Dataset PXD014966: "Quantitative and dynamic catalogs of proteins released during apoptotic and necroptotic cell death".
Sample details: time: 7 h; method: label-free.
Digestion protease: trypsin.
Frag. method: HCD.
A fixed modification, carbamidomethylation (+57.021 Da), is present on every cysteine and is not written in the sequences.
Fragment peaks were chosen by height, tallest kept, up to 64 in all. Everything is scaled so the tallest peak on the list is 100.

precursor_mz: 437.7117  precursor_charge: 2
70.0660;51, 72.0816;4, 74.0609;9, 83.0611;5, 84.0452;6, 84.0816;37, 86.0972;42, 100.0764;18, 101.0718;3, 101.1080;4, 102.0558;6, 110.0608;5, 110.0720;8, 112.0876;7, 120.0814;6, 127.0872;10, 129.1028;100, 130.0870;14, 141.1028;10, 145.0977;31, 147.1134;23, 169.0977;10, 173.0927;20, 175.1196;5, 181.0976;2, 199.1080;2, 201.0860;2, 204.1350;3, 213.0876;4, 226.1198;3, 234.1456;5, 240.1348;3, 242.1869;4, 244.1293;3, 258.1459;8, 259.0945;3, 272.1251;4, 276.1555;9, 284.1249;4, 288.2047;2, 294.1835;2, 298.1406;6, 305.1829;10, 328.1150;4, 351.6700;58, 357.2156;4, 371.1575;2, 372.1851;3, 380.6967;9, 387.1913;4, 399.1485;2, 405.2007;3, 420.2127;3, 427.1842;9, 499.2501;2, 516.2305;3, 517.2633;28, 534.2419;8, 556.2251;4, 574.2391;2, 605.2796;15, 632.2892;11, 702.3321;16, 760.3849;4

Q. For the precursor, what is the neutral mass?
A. Computed: 873.409 Da. Method: (m/z − 1.00728) × 2.

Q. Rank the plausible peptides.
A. ATPAEEEK
Match confidence: 99%
Runners-up: none close

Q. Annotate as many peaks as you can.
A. 129.1028: y1-H2O, 351.6700: y6²⁺, 70.0660: immonium P, 84.0816: immonium K-NH3, 145.0977: a2, 147.1134: y1, 173.0927: b2, 702.3321: y6, 605.2796: y5, 130.0870: y1-NH3, 276.1555: y2, 74.0609: immonium T, 427.1842: internal PAEE, 258.1459: y2-H2O, 534.2419: y4, 298.1406: internal PAE, 102.0558: immonium E, 84.0452: immonium E-H2O, 556.2251: internal PAEEE, 387.1913: y3-H2O, 101.1080: immonium K, 516.2305: y4-H2O, 405.2007: y3

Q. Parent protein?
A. Periodic tryptophan protein 2 homolog (PWP2, Q15269), residues 261 to 268.

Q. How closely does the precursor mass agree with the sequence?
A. The calculated m/z is 437.7113, so the error is +1.0 ppm.